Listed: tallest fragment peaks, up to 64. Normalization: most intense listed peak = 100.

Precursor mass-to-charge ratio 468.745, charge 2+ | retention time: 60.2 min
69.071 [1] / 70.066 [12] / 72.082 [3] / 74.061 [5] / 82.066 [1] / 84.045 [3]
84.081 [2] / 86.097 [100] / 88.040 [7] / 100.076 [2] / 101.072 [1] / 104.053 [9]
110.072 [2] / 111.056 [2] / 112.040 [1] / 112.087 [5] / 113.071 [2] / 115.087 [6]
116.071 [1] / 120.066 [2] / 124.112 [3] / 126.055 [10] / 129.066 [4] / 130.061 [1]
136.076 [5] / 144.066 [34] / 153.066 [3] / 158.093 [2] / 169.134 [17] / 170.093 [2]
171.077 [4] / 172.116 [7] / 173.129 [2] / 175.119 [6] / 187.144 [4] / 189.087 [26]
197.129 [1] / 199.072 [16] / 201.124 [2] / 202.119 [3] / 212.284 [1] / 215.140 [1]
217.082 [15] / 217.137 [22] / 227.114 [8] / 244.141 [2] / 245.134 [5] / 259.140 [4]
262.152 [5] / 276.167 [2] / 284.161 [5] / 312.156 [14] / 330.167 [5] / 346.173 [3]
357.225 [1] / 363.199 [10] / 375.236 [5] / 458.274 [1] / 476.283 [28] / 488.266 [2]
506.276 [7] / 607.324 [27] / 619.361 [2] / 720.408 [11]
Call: DTLMISRT
Chance of being right: 99%
Close rivals: none found
Theoretical neutral mass: 935.4746 Da | Explained intensity: 66% | Backbone bonds with an ion: 6 of 7 | Observed mass: 935.475 Da | Peptide ends: one end was not made by the enzyme | Order not shown by the fragments: D1-T2
Peak identities: y1 (120.07); y2 (276.17); y3 (363.20); y4 (476.28); y5 (607.32); y6 (720.41); b2 (217.08); b3 (330.17); y2-NH3 (259.14); y3-NH3 (346.17); y4-H2O (458.27); b2-H2O (199.07); b3-H2O (312.16); a1 (88.04); a2 (189.09); internal-IS-CO (173.13); internal-TL-CO (187.14); internal-TL-H2O (197.13); internal-IS (201.12); internal-TL (215.14); internal-LM-CO (217.14); internal-SR (244.14); internal-LM (245.13); internal-ISR (357.23); internal-MISR (488.27); T immonium (74.06); L/I immonium (86.10); M immonium (104.05); R-NH3 immonium (112.09)

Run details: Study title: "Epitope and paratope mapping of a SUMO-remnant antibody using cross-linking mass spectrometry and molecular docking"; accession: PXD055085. The sample originates from Oryctolagus sp. 'Rabbit_OD'. The sample: material: purified SUMO-remnant antibody; dose: 1 µg antibody; extract: trypsin digest. The peptides result from digestion with trypsin. Fragmentation used: HCD.